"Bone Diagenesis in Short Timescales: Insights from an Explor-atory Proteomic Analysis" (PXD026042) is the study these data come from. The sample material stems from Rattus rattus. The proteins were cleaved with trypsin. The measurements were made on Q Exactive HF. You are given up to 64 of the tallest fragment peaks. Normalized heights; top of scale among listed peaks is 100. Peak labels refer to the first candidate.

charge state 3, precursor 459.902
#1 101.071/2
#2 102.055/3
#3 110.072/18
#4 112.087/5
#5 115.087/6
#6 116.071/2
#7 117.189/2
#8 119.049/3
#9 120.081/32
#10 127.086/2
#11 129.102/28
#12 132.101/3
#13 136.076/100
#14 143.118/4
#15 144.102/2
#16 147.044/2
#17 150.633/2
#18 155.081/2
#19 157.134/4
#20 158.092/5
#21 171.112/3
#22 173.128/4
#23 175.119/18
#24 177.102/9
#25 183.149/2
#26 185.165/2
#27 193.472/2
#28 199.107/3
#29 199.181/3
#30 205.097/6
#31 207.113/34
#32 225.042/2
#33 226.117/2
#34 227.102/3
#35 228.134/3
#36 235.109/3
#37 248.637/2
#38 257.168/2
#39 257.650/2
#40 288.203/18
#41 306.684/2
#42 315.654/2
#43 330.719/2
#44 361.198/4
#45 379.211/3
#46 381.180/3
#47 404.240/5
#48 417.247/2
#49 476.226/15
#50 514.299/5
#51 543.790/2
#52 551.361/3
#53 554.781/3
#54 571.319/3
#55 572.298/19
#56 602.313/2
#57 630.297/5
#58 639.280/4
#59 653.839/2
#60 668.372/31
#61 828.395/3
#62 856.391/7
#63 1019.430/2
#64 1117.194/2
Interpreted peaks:
136.076: immonium Y
207.113: a2
120.081: immonium F
668.372: y6
572.298: y10^2
175.119: y1
288.203: y2
476.226: int(GFRD)
177.102: int(GF-CO)
205.097: int(GF)
158.092: y1-NH3
514.299: y4
112.087: immonium R-NH3
361.198: int(GFR)
571.319: y5
235.109: b2
381.180: int(PGPQ(deam))
199.107: int(PQ(deam)-CO)
227.102: int(PQ(deam))
257.650: y4^2
127.086: int(PG-CO)
417.247: y3
653.839: y11^2
543.790: y9^2
155.081: int(PG)
Rank 1: AYGFRDPGPQ(deam)LR (confidence 99%)
Modified residues: deamidation on Q10; Calculated monoisotopic mass: 1376.6837 Da; Explained intensity: 68%; Cleavages seen: 9 of 11; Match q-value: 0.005